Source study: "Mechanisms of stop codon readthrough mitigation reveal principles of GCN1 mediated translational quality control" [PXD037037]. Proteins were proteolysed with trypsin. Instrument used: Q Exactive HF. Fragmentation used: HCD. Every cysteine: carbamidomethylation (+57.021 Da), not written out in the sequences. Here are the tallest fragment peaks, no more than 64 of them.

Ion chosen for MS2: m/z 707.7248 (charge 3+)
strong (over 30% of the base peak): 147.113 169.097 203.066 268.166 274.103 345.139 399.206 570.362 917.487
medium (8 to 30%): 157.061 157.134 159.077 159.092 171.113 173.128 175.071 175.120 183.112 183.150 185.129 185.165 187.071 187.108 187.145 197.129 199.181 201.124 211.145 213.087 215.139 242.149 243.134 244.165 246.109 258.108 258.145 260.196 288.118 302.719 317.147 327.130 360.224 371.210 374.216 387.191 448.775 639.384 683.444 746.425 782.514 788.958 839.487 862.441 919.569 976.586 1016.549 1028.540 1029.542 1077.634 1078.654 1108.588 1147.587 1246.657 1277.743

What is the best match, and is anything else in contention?
* SDAAVTGEISLTGHVLPIGGVK (confidence 99%)

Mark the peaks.
147.113 -> y1; 175.071 -> a2; 203.066 -> b2; 242.149 -> internal AAV; 246.109 -> a3; 258.108 -> internal DAA; 258.145 -> internal VTG; 268.166 -> internal PIG; 274.103 -> b3; 288.118 -> internal TGE; 317.147 -> a4; 327.130 -> b4-H2O; 345.139 -> b4; 360.224 -> y4; 570.362 -> y6; 639.384 -> y13(2+); 683.444 -> y7; 782.514 -> y8; 788.958 -> y16(2+); 839.487 -> y17(2+); 919.569 -> y9; 976.586 -> y10; 1077.634 -> y11; 1277.743 -> y13

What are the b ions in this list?
b2, b3 and b4.

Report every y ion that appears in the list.
y1, y4, y6, y7, y8, y9, y10, y11, y13, y16 and y17.

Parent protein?
Lon protease homolog 2, peroxisomal (lonp-2, Q9XW87, Caenorhabditis elegans), residues 692 to 713.

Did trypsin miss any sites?
There are none.